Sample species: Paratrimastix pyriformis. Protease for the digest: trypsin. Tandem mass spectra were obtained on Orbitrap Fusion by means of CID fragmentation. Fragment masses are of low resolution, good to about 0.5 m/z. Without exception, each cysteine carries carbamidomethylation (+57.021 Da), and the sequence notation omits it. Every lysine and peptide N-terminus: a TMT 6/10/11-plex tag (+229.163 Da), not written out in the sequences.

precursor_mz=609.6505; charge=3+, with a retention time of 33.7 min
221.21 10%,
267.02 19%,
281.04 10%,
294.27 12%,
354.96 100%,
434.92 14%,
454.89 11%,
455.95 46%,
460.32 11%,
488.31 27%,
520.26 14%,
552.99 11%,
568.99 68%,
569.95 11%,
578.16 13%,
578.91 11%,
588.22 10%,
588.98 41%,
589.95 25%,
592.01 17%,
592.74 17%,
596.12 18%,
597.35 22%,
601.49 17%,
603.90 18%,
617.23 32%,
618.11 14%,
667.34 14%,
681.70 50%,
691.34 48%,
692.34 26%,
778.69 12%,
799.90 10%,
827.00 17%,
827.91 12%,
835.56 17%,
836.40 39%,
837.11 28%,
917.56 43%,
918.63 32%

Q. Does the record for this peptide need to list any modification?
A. No, none.

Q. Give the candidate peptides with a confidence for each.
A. EEEHRPEGPAPPPR (99%)

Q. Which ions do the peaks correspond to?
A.
m/z 454.89: b10^3+
m/z 455.95: b5^2+
m/z 460.32: a2
m/z 488.31: b2
m/z 520.26: y5-17
m/z 568.99: b7^2+
m/z 603.90: precursor-18^3+
m/z 617.23: b3
m/z 618.11: b3 13C
m/z 681.70: b10^2+
m/z 691.34: y7
m/z 692.34: y7 13C
m/z 778.69: b12^2+
m/z 827.00: b13^2+
m/z 917.56: y9
m/z 918.63: y9 13C

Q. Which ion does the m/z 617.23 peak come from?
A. m/z 617.23 is b3: the first 3 residues (EEE), charge 1+.

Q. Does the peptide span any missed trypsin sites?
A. It has none.

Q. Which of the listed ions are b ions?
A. b2, b3, b5, b7, b10, b12 and b13.